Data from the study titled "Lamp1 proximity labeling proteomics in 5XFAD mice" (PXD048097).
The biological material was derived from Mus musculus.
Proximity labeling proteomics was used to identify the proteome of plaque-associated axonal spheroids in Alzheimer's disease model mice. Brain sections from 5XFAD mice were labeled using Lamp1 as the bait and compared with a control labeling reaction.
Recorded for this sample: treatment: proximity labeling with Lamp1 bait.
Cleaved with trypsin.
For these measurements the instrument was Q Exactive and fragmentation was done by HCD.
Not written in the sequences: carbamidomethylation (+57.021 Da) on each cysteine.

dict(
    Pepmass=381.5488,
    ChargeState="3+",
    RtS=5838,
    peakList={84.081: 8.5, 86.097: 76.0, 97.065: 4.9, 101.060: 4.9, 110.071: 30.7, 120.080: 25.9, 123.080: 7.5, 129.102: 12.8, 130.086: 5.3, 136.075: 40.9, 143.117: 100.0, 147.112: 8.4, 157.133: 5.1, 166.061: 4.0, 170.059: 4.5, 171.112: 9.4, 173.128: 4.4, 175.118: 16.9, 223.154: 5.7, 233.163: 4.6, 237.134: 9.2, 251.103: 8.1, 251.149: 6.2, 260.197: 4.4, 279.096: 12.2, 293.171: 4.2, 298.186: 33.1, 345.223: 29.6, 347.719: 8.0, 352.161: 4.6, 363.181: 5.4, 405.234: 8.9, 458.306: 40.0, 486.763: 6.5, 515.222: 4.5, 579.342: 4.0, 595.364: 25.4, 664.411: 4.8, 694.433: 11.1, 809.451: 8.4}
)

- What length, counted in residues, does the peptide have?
  The peptide has 10 residues.

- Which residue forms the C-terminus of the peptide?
  Residue: arginine (R).

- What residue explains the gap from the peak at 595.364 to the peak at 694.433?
  The interval measures 99.069 and matches valine (V), residue mass 99.068.

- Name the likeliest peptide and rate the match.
  GIYDVHIGLR
Probability: 99%

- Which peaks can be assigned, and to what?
  y1 (175.118), y3 (345.223), y4 (458.306), y5 (595.364), y5(2+) (298.186), y6 (694.433), y6(2+) (347.719), y7 (809.451), y7(2+) (405.234), y8(2+) (486.763), b2 (171.112), a2 (143.117), internal HI-CO (223.154), internal VH (237.134), internal YD-CO (251.103), internal HI (251.149), internal YD (279.096), internal DVH (352.161), internal YDVH (515.222), immonium L/I (86.097), immonium H (110.071), immonium Y (136.075)

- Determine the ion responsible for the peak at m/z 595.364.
  m/z 595.364 = y5; the last 5 residues (HIGLR), charge 1+.

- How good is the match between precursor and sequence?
  The mass error is +0.2 ppm, as the calculated m/z is 381.5487.

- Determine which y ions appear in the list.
  y1, y3, y4, y5, y6, y7 and y8.

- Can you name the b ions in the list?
  b2.